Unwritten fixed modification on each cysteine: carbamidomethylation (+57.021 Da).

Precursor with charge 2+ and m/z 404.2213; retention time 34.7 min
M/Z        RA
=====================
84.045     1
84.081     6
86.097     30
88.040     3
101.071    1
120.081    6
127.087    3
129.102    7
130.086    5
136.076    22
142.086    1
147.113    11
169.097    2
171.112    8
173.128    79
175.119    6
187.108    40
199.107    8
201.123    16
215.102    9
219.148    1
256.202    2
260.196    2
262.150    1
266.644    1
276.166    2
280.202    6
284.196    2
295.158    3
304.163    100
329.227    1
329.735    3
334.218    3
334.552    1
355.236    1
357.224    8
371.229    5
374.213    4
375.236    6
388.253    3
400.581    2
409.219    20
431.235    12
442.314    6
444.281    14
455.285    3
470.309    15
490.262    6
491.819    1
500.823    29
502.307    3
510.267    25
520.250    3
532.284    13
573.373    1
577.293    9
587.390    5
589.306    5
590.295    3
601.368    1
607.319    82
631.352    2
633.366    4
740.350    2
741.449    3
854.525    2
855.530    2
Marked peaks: 175.119 y1 +R | 262.150 y2 +S | 409.219 y3 +F | 510.267 y4 +T | 607.319 y5 +P | 304.163 y5^2 | 201.123 b2 +SI | 589.306 y5-H2O | 590.295 y5-NH3 | 295.158 y5-H2O^2 | 173.128 a2 | 171.112 internal-PT-CO | 199.107 internal-PT | 86.097 imm L/I | 120.081 imm F
Putative peptide: SIPTFSR
How sure: firm
Modifications: none
Chemical formula: C36H58N10O11
Matched intensity: 56%
Backbone bonds with an ion: 5 of 6
Protein match: Guanidine hydrolase (gdmH, P73270)
Observed mass: 806.428 Da

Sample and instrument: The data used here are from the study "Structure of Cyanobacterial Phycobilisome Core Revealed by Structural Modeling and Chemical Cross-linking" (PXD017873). This sample is of Synechocystis sp. PCC 6803 substr. GT-S origin. Sample details: treatment: BS3 chemical cross-linking. Proteins were cut into peptides with trypsin. The mass spectrometer used for acquisition was Q Exactive HF.